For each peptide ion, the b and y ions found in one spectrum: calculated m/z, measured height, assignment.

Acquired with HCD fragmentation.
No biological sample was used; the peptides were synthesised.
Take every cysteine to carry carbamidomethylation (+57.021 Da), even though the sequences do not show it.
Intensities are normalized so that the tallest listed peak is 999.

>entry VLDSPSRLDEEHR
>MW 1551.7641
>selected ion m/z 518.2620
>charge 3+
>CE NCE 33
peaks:
175.119 = 90 y1;
213.160 = 110 b2;
312.178 = 140 y2;
328.187 = 20 b3;
441.220 = 20 y3;
569.784 = 140 y9^2+;
613.300 = 619 y10^2+;
670.813 = 999 y11^2+;
727.355 = 320 y12^2+;
798.374 = 10 y6

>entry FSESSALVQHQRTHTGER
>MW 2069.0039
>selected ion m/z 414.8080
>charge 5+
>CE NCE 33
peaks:
175.119 = 430 y1;
181.095 = 40 y3^2+;
235.108 = 110 b2;
361.183 = 130 y3;
374.523 = 230 y9^3+;
417.210 = 60 y10^3+;
428.723 = 100 y7^2+;
450.232 = 460 y11^3+;
462.231 = 220 y4;
487.927 = 330 y12^3+;
492.752 = 450 y8^2+;
511.606 = 60 y13^3+;
540.617 = 50 y14^3+;
543.764 = 110 b10^2+;
561.282 = 999 y9^2+;
599.290 = 150 y5;
607.794 = 90 b11^2+;
625.311 = 949 y10^2+;
674.845 = 549 y11^2+;
700.337 = 90 y6;
731.387 = 150 y12^2+;
766.906 = 60 y13^2+;
810.422 = 40 y14^2+

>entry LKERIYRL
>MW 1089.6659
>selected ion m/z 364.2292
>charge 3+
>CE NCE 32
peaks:
132.102 = 50 y1;
288.203 = 25 y2;
360.729 = 112 y5^2+;
425.251 = 387 y6^2+;
451.266 = 125 y3;
489.298 = 999 y7^2+;
564.350 = 87 y4

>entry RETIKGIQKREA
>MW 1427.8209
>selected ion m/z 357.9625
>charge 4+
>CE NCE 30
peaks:
286.151 = 370 b2;
316.180 = 90 y5^2+;
343.203 = 160 b6^2+;
375.199 = 330 y3;
387.199 = 999 b3;
399.745 = 190 b7^2+;
401.233 = 609 y7^2+;
465.280 = 849 y8^2+;
500.283 = 300 b4;
503.294 = 549 y4;
628.378 = 200 b5;
631.352 = 480 y5;
685.399 = 90 b6;
801.458 = 360 y7

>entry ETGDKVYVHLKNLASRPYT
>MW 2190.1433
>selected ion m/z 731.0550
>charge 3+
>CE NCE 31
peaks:
120.066 = 95 y1;
231.098 = 143 b2;
380.182 = 95 y3;
515.254 = 380 b9^2+;
525.291 = 333 y9^2+;
536.283 = 48 y4;
571.796 = 143 b10^2+;
581.833 = 190 y10^2+;
623.315 = 238 y5;
630.309 = 95 b6;
635.843 = 333 b11^2+;
650.362 = 285 y11^2+;
692.865 = 95 b12^2+;
694.352 = 571 y6;
699.896 = 95 y12^2+;
749.407 = 95 b13^2+;
781.428 = 380 y13^2+;
793.373 = 48 b7;
807.436 = 333 y7;
830.962 = 333 y14^2+;
892.441 = 190 b8;
895.010 = 190 y15^2+;
906.492 = 48 b16^2+;
921.479 = 999 y8;
981.034 = 285 y17^2+;
1029.500 = 190 b9;
1049.574 = 428 y9;
1142.584 = 95 b10;
1162.658 = 143 y10

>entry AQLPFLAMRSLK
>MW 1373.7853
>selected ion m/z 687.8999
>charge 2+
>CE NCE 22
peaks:
200.103 = 749 b2;
313.187 = 500 b3;
531.810 = 999 y9^2+;
588.352 = 500 y10^2+;
1062.613 = 999 y9

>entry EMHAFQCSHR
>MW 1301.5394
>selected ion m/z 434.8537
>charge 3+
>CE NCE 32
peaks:
156.593 = 70 y2^2+;
175.119 = 799 y1;
312.178 = 539 y2;
344.153 = 40 y5^2+;
398.149 = 270 b3;
399.210 = 999 y3;
417.687 = 160 y6^2+;
453.206 = 70 y7^2+;
469.186 = 220 b4;
521.735 = 220 y8^2+;
559.241 = 989 y4;
616.255 = 150 b5;
687.299 = 270 y5;
834.368 = 290 y6;
905.405 = 290 y7

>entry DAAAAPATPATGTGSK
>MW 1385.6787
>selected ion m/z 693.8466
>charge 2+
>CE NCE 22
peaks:
187.071 = 20 b2;
258.108 = 140 b3;
329.146 = 290 b4;
400.183 = 579 b5;
494.259 = 150 y11^2+;
497.235 = 10 b6;
529.777 = 90 y12^2+;
565.296 = 10 y13^2+;
568.273 = 10 b7;
669.320 = 40 b8;
718.373 = 70 y8;
819.421 = 40 y9;
890.458 = 20 y10;
987.511 = 999 y11;
1058.548 = 120 y12;
1129.585 = 30 y13

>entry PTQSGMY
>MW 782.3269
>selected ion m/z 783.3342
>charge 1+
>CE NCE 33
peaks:
182.081 = 134 y1;
199.108 = 388 b2;
313.122 = 164 y2;
327.166 = 999 b3;
414.198 = 358 b4;
471.220 = 418 b5;
585.234 = 149 y5

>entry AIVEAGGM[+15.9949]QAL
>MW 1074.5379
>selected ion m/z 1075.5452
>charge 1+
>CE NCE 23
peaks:
331.198 = 30 y3;
413.239 = 20 b4;
478.233 = 120 y4;
484.277 = 50 b5;
535.254 = 90 y5;
541.298 = 50 b6;
592.276 = 310 y6;
598.320 = 100 b7;
663.313 = 400 y7;
745.355 = 360 b8;
792.356 = 310 y8;
873.413 = 529 b9;
891.424 = 230 y9;
944.451 = 999 b10

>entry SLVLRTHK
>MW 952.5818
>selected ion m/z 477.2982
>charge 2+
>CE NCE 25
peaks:
147.113 = 649 y1;
201.123 = 809 b2;
284.172 = 70 y2;
300.192 = 270 b3;
327.706 = 30 y5^2+;
377.240 = 549 y6^2+;
385.219 = 50 y3;
404.245 = 220 b7^2+;
433.782 = 210 y7^2+;
541.320 = 220 y4;
569.377 = 90 b5;
654.405 = 639 y5;
670.425 = 110 b6;
753.473 = 999 y6;
807.484 = 859 b7;
866.557 = 30 y7

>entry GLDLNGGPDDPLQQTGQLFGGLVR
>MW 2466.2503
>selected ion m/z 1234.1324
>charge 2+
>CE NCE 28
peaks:
171.113 = 20 b2;
175.119 = 250 y1;
274.187 = 120 y2;
286.140 = 250 b3;
387.271 = 70 y3;
399.224 = 50 b4;
444.293 = 150 y4;
501.314 = 599 y5;
513.267 = 70 b5;
570.288 = 80 b6;
627.310 = 70 b7;
648.383 = 509 y6;
757.428 = 210 y14^2+;
761.467 = 330 y7;
839.389 = 60 b9;
889.525 = 100 y8;
920.981 = 390 y17^2+;
946.547 = 509 y9;
949.492 = 240 y18^2+;
954.416 = 220 b10;
978.003 = 340 y19^2+;
1035.024 = 90 y20^2+;
1047.595 = 599 y10;
1091.566 = 60 y21^2+;
1164.553 = 100 b12;
1175.653 = 669 y11;
1292.612 = 70 b13;
1303.712 = 470 y12;
1416.796 = 50 y13;
1420.670 = 20 b14;
1513.849 = 999 y14;
1628.875 = 220 y15;
1743.902 = 30 y16;
1840.955 = 190 y17;
1897.977 = 60 y18;
1954.998 = 70 y19

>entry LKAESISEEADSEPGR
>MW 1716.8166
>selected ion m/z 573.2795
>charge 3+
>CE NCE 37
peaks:
165.100 = 60 y3^2+;
175.119 = 140 y1;
232.140 = 60 y2;
242.186 = 70 b2;
313.223 = 20 b3;
329.193 = 999 y3;
365.211 = 20 b7^2+;
442.266 = 40 b4;
458.236 = 140 y4;
494.253 = 30 b9^2+;
529.298 = 100 b5;
545.268 = 719 y5;
642.382 = 100 b6;
660.295 = 569 y6;
729.414 = 60 b7;
731.332 = 360 y7;
858.457 = 90 b8;
860.374 = 130 y8;
987.499 = 70 b9;
989.417 = 30 y9;
1076.449 = 30 y10

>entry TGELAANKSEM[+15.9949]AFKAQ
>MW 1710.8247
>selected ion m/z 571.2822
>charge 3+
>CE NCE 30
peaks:
147.076 = 200 y1;
159.076 = 839 b2;
218.114 = 50 y2;
288.119 = 999 b3;
346.208 = 160 y3;
356.178 = 20 y6^2+;
401.203 = 180 b4;
472.240 = 80 b5;
493.277 = 100 y4;
528.263 = 40 y9^2+;
564.314 = 80 y5;
574.766 = 40 b11^2+;
585.285 = 220 y10^2+;
620.803 = 549 y11^2+;
656.322 = 929 y12^2+;
657.320 = 120 b7;
712.864 = 430 y13^2+;
777.385 = 100 y14^2+;
805.896 = 110 y15^2+;
840.392 = 30 y7;
927.424 = 100 y8;
1055.519 = 30 y9;
1169.562 = 20 y10